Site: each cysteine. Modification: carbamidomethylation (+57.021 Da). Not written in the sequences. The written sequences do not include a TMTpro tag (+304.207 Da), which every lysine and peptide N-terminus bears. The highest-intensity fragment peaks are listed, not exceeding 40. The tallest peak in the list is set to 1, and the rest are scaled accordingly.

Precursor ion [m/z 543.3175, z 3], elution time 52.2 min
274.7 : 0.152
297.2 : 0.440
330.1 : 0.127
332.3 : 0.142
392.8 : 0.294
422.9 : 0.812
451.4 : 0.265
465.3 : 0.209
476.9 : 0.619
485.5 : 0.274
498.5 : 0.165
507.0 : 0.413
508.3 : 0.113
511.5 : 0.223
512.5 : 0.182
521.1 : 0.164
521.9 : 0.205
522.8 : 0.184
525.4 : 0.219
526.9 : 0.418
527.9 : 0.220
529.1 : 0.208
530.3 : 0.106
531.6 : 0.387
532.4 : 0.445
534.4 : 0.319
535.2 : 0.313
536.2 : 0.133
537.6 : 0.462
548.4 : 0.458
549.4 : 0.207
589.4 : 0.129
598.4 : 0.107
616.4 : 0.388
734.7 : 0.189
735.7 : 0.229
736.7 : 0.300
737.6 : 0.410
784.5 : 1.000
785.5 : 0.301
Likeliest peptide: HSSPAPAQPK
Confidence in the match: almost certain
Other candidates: none
Formula: C60[13C]14H120N16[15N]4O20
Calculated monoisotopic mass: 1626.9339 Da
Mass error: -2.0 ppm
Share of listed intensity explained: 47%
Cleavages seen: 5 of 9
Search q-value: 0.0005
Protein's organism: Homo sapiens
Measured neutral mass: 1626.931 Da
Fragment annotation:
b5	784.5
y5++	422.9
b7++	476.9
precursor-H2O+++	537.6
y2	548.4
y7++	507.0
b3	616.4
b5 isotope	785.5
b5++	392.8
y1	451.4
y2 isotope	549.4
y2++	274.7
b9++	589.4
b3-H2O	598.4

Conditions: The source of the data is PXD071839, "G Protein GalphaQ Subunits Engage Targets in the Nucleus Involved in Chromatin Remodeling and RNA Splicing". Material from Homo sapiens was analysed. Experimental condition: strain: HEK293A; material: cells; extract: streptavidin pulldown of biotinylated proteins; multiplexed conditions: Galphaq(Q209L)-TurboID, Galphaq(wild type)-TurboID, TurboID-CaaX control. Cleaved with trypsin. Recorded with CID fragmentation (instrument: Orbitrap Fusion). Expect fragment mass errors of up to 0.5 m/z.